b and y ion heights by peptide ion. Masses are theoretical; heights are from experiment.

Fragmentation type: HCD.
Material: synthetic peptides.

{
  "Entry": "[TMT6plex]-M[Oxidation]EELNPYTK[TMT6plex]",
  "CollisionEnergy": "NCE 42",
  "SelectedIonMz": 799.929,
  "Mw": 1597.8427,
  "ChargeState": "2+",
  "peakList": [[376.276, 87, "y1+"], [377.206, 9, "b1+"], [477.323, 69, "y2+"], [506.248, 5, "b2+"], [635.291, 13, "b3+"], [640.387, 17, "y3+"], [737.440, 100, "y4+"], [748.375, 4, "b4+"], [851.482, 17, "y5+"], [862.418, 8, "b5+"], [964.567, 6, "y6+"], [1093.609, 3, "y7+"], [1222.652, 2, "y8+"]]
}

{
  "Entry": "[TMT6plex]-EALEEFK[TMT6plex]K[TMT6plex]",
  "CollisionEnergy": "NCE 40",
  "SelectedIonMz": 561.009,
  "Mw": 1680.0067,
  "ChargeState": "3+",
  "peakList": [[359.213, 100, "b1+"], [367.270, 11, "y2++"], [376.276, 90, "y1+"], [430.250, 85, "b2+"], [440.805, 35, "y3++"], [505.326, 31, "y4++"], [543.334, 54, "b3+"], [569.847, 30, "y5++"], [626.389, 30, "y6++"], [653.376, 26, "b7++"], [661.908, 56, "y7++"], [672.377, 58, "b4+"], [733.534, 13, "y2+"], [801.419, 59, "b5+"], [880.602, 13, "y3+"], [948.488, 27, "b6+"], [1009.645, 11, "y4+"], [1138.687, 14, "y5+"]]
}

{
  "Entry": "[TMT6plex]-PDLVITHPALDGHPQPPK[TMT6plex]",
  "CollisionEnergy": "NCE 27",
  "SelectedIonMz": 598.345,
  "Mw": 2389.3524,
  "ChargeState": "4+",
  "peakList": [[237.168, 2, "y2++"], [285.694, 67, "y3++"], [376.276, 16, "y1+"], [398.250, 74, "y5++"], [442.250, 6, "b2+"], [462.596, 21, "y11+++"], [466.779, 1, "y6++"], [473.328, 13, "y2+"], [495.290, 26, "y7++"], [503.300, 35, "b7++"], [508.282, 9, "y12+++"], [532.630, 8, "b13+++"], [541.965, 3, "y13+++"], [551.827, 1, "b8++"], [552.804, 2, "y8++"], [555.334, 4, "b3+"], [564.981, 3, "b14+++"], [570.381, 100, "y3+"], [579.660, 2, "y14+++"], [587.345, 8, "b9++"], [607.667, 90, "b15+++"], [609.346, 7, "y9++"], [640.018, 1, "b16+++"], [643.887, 5, "b10++"], [644.864, 7, "y10++"], [650.377, 2, "y16+++"], [654.402, 11, "b4+"], [693.391, 96, "y11++"], [698.440, 1, "y4+"], [701.401, 23, "b11++"], [729.911, 10, "b12++"], [761.920, 5, "y12++"], [767.486, 9, "b5+"], [795.493, 6, "y5+"], [798.441, 42, "b13++"], [812.444, 3, "y13++"], [868.534, 17, "b6+"], [868.986, 1, "y14++"], [910.996, 7, "b15++"], [1005.593, 5, "b7+"]]
}

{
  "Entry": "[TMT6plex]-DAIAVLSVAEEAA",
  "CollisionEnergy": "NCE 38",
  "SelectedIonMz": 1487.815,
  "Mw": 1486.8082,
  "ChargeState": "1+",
  "peakList": [[345.197, 23, "b1+"], [416.234, 48, "b2+"], [529.318, 57, "b3+"], [600.355, 100, "b4+"], [699.424, 53, "b5+"], [812.508, 21, "b6+"], [899.540, 12, "b7+"], [1069.646, 2, "b9+"], [1198.688, 1, "b10+"]]
}

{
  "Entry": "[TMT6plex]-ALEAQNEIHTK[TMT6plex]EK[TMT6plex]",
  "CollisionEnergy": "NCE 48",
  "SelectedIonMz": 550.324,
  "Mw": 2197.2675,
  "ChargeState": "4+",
  "peakList": [[301.207, 92, "b1+"], [367.566, 3, "y5+++"], [376.276, 38, "y1+"], [414.291, 100, "b2+"], [431.792, 19, "y3++"], [482.316, 57, "y4++"], [505.318, 29, "y2+"], [550.845, 48, "y5++"], [607.387, 6, "y6++"], [614.371, 65, "b4+"], [742.430, 35, "b5+"], [828.478, 6, "y10++"], [856.473, 14, "b6+"], [862.576, 4, "y3+"], [963.624, 5, "y4+"], [985.515, 7, "b7+"]]
}

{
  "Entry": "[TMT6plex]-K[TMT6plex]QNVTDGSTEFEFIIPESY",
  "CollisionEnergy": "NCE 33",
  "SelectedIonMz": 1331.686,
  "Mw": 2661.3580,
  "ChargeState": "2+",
  "peakList": [[182.081, 3, "y1+"], [269.113, 4, "y2+"], [495.209, 33, "y4+"], [587.428, 3, "b1+"], [608.293, 6, "y5+"], [695.391, 4, "b9++"], [715.487, 1, "b2+"], [759.912, 26, "b10++"], [829.530, 3, "b3+"], [833.446, 23, "b11++"], [897.967, 100, "b12++"], [928.598, 4, "b4+"], [971.502, 80, "b13++"], [1028.044, 26, "b14++"], [1029.646, 2, "b5+"], [1084.586, 5, "b15++"], [1144.673, 14, "b6+"], [1201.694, 1, "b7+"], [1288.726, 1, "b8+"], [1389.774, 1, "b9+"], [1518.816, 2, "b10+"], [1941.996, 1, "b13+"]]
}